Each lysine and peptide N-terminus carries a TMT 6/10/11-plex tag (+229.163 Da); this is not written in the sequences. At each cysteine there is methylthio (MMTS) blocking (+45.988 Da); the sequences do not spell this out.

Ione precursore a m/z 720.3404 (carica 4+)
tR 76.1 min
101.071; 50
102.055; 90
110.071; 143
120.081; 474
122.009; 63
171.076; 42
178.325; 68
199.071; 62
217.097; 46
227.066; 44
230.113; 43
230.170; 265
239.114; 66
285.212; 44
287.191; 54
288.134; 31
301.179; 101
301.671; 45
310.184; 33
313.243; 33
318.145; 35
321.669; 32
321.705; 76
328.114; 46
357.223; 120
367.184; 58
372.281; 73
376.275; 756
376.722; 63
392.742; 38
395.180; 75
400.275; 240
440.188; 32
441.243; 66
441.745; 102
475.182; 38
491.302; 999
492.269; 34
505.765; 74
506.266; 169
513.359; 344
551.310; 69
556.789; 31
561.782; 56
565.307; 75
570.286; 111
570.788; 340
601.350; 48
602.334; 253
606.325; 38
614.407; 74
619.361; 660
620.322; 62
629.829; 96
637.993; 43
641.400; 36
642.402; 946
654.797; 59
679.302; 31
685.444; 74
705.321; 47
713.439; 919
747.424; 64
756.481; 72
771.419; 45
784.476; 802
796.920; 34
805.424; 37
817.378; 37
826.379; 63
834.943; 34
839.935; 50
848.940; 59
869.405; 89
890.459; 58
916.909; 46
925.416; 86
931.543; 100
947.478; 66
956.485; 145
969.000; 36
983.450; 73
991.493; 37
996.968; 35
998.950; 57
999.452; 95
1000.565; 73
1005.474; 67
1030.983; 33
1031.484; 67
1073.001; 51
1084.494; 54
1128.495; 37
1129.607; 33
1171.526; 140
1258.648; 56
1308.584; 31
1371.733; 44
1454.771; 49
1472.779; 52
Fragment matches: 376.275 y1 | 491.302 y2 | 619.361 y3 | 310.184 y3²⁺ | 869.405 y5 | 983.450 y6 | 1084.494 y7 | 1171.526 y8 | 1308.584 y9 | 654.797 y9²⁺ | 705.321 y10²⁺ | 826.379 y12²⁺ | 287.191 b1 | 400.275 b2 | 513.359 b3 | 642.402 b4 | 713.439 b5 | 784.476 b6 | 931.543 b7 | 1005.474 b16²⁺ | 601.350 y3-H2O | 602.334 y3-NH3 | 301.179 y3-H2O²⁺ | 301.671 y3-NH3²⁺ | 817.378 y12-H2O²⁺ | 925.416 y14-H3PO4²⁺ | 998.950 y15-H3PO4²⁺ | 1000.565 b8-H3PO4 | 1129.607 b9-H3PO4 | 1258.648 b10-H3PO4 | 1371.733 b11-H3PO4 | 1472.779 b12-H3PO4 | 805.424 b13-H3PO4²⁺ | 848.940 b14-H3PO4²⁺ | 956.485 b16-H3PO4²⁺ | 996.968 b16-NH3²⁺ | 1030.983 b17-H3PO4²⁺ | 372.281 a2 | 614.407 a4 | 685.444 a5 | 756.481 a6 | 230.113 TQ internal | 239.114 TH internal | 440.188 HSTN internal | 101.071 imm. Q | 102.055 imm. E | 110.071 imm. H | 120.081 imm. F | 230.170 intact tag | 999.452 y15-H3PO4²⁺+i | 1031.484 b17-H3PO4²⁺+i
Suggested sequence: GILEAAFS(+79.97)EELTHSTNCTQDK 99%
Chemical formula: C113[13C]8H195N28[15N]2O44PS2
Mass error: -0.2 ppm
Bond coverage: 17 of 20
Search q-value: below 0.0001
Source protein: C3a anaphylatoxin chemotactic receptor (C3ar1, O09047)
Position in protein: 445-465

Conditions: The sample was obtained from Mus musculus. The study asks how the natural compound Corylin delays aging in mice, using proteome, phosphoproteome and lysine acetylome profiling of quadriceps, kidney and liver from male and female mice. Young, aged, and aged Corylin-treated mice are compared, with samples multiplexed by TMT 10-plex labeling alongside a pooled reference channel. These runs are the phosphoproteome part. Recorded for this sample: strain: C57BL/6J; material: quadriceps muscle; extract: TiO2 phosphopeptide enrichment (acetyl-lysine flow-through); sex: female; mixed groups: young, aged, aged + Corylin, pooled reference. Protease for the digest: trypsin. Instrument: Orbitrap Fusion Lumos.